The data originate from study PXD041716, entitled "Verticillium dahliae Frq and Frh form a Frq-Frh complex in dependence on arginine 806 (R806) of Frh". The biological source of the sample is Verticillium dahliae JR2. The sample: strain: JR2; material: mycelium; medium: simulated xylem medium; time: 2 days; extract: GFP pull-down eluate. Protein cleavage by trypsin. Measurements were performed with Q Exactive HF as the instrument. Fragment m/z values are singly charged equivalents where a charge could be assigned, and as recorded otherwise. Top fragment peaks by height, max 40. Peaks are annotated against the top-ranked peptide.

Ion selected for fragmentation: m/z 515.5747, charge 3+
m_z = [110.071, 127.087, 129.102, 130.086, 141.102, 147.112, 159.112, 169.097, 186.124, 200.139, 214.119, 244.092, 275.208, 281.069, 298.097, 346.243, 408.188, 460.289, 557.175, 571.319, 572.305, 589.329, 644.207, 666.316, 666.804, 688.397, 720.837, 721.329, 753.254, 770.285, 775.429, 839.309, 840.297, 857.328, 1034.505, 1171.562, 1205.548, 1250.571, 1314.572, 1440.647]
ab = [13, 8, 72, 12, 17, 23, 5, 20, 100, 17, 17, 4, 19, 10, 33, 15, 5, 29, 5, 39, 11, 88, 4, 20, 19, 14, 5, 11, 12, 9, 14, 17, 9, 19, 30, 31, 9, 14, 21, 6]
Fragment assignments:
y1 +K 147.112
y2 +K 275.208
y3 +A 346.243
y4 +N 460.289
y5 +E 589.329
y6 +V 688.397
y7 +S 775.429
y10 +GSD 1034.505
y11 +H 1171.562
y12++ +C[Carbamidomethyl] 666.316
b2 +NV 214.119
b7 770.285
b8 +S 857.328
y1-H2O 129.102
y1-NH3 130.086
y5-H2O 571.319
y5-NH3 572.305
y12-NH3 1314.572
b7-NH3 753.254
b8-H2O 839.309
b8-NH3 840.297
a2 186.124
int. AK 200.139
int. EN 244.092
int. C[Carbamidomethyl]H 298.097
imm H 110.071
Sequence: NVC[Carbamidomethyl]HGSDSVENAKK
Confidence: 0.99
Chemical formula: C61H101N21O24S | Calculated mass: 1543.7049 Da | Precursor mass error: -1.7 ppm | Matched intensity: 83% | Bonds covered: 10 of 13 | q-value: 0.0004 | Precursor neutral mass: 1543.702 Da | Stretches of unproven order: N1-V2, G5-D7